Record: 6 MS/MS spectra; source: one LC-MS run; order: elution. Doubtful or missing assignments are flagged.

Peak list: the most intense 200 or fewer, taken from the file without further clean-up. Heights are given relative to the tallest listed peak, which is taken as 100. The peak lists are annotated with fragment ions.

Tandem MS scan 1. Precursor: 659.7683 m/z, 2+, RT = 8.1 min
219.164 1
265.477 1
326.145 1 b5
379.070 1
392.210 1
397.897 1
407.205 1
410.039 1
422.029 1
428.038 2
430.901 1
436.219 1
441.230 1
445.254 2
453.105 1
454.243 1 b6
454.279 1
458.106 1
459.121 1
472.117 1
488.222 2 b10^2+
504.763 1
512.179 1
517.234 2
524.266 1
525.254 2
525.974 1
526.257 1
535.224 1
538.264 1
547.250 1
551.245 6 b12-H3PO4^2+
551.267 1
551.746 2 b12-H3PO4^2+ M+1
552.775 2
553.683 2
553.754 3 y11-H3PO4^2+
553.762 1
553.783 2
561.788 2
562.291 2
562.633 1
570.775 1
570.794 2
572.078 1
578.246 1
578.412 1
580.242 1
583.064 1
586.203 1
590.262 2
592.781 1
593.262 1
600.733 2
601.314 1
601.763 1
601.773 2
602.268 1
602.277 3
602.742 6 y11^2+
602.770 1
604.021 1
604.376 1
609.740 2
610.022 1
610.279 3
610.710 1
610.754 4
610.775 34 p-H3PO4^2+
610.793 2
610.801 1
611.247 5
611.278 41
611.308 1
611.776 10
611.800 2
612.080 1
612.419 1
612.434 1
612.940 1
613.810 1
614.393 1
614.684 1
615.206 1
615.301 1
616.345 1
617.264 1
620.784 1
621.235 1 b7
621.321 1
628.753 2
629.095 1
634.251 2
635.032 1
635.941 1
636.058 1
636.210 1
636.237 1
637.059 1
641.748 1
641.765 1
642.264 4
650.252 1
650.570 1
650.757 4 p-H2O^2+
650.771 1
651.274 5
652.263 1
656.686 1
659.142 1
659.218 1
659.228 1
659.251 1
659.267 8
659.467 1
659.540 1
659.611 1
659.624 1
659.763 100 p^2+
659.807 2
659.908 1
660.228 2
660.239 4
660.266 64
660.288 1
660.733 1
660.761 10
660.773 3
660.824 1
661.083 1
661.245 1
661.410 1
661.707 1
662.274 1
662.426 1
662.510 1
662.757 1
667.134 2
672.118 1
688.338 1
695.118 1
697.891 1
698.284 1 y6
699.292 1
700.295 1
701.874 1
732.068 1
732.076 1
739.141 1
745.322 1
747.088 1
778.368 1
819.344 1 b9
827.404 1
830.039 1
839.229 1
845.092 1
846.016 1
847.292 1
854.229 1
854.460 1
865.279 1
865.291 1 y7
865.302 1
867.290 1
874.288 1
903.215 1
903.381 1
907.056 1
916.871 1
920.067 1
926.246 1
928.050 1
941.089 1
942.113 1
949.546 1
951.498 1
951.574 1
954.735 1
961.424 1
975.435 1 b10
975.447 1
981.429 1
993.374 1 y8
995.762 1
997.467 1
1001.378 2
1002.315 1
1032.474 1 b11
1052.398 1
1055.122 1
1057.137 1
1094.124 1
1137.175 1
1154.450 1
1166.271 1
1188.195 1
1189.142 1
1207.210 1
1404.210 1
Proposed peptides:
1. GGGPGKS(+79.97)PTRGS(+79.97)T	very likely
Calculated monoisotopic mass: 1317.5116 Da | Precursor mass error: +7.9 ppm | Observed mass: 1317.522 Da | Order taken from the database: G3-G5, P8-T9, S12-T13

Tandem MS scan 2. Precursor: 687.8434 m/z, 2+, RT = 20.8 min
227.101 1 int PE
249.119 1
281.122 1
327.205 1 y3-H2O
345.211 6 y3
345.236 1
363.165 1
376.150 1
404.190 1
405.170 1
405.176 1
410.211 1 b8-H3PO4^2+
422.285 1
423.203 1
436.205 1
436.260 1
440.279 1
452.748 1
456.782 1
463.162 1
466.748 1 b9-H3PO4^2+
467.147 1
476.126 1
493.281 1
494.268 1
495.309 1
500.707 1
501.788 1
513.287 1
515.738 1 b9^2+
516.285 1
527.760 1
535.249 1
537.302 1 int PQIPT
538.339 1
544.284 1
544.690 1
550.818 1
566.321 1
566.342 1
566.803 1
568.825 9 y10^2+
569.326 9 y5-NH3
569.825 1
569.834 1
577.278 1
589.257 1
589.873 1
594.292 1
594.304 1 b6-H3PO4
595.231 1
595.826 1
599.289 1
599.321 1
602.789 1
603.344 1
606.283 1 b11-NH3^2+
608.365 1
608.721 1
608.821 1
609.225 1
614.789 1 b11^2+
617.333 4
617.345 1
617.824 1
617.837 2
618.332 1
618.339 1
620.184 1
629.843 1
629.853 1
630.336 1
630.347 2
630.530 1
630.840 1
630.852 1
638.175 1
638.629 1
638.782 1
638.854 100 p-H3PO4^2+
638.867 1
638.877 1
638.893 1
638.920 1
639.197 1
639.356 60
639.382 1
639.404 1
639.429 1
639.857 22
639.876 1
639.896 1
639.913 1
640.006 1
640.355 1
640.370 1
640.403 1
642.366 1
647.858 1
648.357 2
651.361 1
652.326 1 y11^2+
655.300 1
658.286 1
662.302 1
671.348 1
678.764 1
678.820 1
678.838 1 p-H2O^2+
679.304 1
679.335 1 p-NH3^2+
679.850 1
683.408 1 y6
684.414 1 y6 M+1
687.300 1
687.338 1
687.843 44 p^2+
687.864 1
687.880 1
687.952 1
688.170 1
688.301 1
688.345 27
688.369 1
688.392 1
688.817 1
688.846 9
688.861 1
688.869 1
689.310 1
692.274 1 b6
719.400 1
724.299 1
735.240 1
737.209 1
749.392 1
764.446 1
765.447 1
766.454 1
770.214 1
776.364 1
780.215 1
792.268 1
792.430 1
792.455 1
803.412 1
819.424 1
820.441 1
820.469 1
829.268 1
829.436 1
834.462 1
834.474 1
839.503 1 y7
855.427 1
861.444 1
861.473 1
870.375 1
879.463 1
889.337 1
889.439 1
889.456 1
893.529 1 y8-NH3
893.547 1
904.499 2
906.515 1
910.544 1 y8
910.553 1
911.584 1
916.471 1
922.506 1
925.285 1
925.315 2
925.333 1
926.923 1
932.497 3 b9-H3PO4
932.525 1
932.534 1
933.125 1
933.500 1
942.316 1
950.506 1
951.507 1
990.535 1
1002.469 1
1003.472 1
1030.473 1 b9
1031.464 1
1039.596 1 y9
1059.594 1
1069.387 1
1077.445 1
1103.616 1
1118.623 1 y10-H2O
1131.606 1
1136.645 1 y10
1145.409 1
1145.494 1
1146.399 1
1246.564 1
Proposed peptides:
1. AS(+79.97)PEARPQIPTK	likely
Observed mass: 1373.672 Da

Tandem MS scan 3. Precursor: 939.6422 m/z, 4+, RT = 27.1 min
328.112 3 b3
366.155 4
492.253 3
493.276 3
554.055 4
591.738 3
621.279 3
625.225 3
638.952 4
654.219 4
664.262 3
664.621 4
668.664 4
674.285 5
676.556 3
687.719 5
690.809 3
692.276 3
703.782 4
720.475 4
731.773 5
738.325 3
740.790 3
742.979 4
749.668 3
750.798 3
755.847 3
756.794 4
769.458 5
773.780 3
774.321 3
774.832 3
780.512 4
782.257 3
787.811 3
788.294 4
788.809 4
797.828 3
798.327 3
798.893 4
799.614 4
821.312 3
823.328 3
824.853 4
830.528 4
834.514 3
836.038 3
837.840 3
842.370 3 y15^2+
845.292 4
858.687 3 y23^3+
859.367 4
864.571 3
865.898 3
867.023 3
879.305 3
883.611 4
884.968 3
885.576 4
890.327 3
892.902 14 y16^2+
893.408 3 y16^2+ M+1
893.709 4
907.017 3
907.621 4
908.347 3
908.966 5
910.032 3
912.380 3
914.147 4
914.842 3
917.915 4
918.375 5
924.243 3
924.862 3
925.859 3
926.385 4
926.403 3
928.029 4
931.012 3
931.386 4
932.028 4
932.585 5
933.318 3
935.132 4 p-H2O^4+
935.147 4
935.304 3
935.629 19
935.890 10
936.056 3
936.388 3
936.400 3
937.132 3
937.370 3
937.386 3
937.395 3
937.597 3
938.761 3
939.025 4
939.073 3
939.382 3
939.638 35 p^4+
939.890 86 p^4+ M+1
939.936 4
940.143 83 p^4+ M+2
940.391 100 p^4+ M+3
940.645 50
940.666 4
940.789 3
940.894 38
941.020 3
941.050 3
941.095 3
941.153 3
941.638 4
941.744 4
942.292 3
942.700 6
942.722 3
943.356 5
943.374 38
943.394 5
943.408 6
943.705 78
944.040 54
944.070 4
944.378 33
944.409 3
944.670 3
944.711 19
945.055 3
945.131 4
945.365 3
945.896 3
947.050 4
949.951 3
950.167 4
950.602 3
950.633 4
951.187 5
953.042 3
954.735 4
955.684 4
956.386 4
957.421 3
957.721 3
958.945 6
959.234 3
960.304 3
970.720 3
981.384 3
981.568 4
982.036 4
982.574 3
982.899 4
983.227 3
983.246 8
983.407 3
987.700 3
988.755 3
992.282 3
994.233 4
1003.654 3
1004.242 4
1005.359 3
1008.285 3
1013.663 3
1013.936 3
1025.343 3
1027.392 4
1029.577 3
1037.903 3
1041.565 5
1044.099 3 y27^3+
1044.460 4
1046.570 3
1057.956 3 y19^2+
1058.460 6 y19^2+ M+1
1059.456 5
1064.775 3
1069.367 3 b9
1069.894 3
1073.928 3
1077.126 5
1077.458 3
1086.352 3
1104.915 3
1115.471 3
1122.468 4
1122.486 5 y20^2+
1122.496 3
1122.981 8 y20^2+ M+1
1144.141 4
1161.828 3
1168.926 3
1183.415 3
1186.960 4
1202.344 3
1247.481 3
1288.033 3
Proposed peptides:
1. DPDSNPY(+79.97)SLLDNTESDQTADTDASESHHSTNRR	toss-up
2. DPDS(+79.97)NPYSLLDNTESDQTADTDASESHHSTNRR	long shot
These differ only in where the modification sits.
Observed mass: 3754.540 Da

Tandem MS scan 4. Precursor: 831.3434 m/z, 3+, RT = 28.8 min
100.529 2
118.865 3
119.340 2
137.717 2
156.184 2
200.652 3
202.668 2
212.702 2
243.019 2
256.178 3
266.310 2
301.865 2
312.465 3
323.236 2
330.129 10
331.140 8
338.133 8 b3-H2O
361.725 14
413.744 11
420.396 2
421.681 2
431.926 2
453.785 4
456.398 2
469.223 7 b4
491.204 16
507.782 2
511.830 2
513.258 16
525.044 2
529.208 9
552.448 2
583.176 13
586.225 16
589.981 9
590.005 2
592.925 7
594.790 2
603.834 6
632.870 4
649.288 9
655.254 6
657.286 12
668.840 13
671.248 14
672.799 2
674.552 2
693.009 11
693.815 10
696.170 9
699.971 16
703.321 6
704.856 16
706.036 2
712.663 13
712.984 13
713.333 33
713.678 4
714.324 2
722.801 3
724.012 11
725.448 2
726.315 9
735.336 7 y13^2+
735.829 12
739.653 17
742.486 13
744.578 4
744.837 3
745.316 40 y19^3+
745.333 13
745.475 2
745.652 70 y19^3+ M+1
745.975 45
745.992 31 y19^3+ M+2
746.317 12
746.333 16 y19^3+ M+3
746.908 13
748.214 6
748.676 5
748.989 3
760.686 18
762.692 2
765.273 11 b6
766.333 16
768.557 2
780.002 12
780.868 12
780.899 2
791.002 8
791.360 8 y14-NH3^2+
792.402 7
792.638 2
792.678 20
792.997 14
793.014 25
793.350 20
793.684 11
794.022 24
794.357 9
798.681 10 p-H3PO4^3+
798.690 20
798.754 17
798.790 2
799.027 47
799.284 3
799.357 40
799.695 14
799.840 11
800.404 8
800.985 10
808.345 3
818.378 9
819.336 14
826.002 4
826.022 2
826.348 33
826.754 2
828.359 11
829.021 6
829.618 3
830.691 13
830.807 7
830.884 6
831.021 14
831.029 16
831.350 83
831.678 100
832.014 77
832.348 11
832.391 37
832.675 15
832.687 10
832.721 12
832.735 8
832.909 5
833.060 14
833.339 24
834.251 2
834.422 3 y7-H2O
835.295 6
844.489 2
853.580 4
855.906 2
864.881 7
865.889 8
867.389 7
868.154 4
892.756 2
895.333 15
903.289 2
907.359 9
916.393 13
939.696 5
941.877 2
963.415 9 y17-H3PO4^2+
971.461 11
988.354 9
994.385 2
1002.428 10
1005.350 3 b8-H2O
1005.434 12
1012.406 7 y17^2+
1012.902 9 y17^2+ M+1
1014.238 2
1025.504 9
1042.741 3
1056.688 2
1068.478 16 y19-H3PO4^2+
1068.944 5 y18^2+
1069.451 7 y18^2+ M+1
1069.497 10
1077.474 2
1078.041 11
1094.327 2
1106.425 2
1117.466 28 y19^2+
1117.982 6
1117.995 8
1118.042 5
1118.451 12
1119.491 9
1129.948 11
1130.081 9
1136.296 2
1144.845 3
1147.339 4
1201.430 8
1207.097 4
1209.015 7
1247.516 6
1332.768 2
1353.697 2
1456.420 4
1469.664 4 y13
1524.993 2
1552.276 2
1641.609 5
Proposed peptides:
1. EEPLS(+79.97)EEEPC(+57.02)TSTAIAS(+79.97)PEKK	long shot
2. EEPLS(+79.97)EEEPC(+57.02)TS(+79.97)TAIASPEKK	long shot
3. EEPLSEEEPC(+57.02)TS(+79.97)TAIAS(+79.97)PEKK	long shot
4. EEPLSEEEPC(+57.02)TST(+79.97)AIAS(+79.97)PEKK	long shot
These differ only in where the modification sits.
Observed mass: 2491.008 Da

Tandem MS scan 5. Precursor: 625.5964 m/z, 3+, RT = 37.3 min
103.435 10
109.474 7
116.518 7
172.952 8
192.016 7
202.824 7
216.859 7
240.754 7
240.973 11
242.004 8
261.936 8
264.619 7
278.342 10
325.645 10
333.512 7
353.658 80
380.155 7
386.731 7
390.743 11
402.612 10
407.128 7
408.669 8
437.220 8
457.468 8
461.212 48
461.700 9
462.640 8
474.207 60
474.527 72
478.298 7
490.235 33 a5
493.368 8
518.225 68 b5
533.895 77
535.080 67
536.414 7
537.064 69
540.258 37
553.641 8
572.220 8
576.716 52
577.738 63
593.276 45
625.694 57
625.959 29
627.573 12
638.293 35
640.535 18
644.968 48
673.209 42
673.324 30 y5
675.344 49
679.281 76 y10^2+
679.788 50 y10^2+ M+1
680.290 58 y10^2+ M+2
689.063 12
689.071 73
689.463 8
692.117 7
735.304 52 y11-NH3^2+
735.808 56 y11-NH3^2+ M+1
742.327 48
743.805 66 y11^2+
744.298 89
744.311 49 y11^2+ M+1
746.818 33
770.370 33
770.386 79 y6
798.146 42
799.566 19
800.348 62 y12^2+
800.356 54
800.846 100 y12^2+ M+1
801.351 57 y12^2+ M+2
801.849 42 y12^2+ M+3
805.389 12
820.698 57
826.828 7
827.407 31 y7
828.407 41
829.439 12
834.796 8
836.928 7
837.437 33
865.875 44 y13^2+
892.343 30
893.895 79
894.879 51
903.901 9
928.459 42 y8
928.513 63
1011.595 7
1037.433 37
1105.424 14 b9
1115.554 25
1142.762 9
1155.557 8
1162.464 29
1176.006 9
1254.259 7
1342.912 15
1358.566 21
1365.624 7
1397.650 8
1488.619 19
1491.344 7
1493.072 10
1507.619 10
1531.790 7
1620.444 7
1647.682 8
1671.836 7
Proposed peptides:
1. SGMIEY(+79.97)WTGPPHEYK	near certain
Calculated monoisotopic mass: 1873.7746 Da | Precursor mass error: -3.9 ppm | Observed mass: 1873.767 Da | Order taken from the database: S1-G2, Y6-W7, P11-K15

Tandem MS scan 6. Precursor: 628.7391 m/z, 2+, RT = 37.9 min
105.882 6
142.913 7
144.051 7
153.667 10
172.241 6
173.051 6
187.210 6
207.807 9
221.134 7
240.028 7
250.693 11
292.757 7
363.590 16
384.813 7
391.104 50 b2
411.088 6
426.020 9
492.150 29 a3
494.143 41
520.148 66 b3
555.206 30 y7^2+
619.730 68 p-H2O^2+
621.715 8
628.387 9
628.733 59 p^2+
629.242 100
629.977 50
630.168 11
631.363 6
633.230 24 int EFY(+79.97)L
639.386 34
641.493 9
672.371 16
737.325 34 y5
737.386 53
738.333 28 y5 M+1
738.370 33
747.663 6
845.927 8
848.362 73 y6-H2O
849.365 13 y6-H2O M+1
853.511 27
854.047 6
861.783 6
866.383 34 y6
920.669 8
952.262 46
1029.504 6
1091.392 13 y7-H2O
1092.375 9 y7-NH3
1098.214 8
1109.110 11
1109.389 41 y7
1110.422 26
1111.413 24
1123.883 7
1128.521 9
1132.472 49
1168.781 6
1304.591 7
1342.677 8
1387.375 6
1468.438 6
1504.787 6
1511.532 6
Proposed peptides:
1. FY(+79.97)EFY(+79.97)LSK	very likely
Calculated monoisotopic mass: 1255.4604 Da | Precursor mass error: +2.6 ppm | Observed mass: 1255.464 Da | Order taken from the database: F4-K8

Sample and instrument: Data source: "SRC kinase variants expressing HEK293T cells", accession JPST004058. Biological source: Homo sapiens. Sample conditions: strain: HEK293T; material: cell lysate; extract: TiO2 phosphopeptide enrichment. The digest was prepared with trypsin.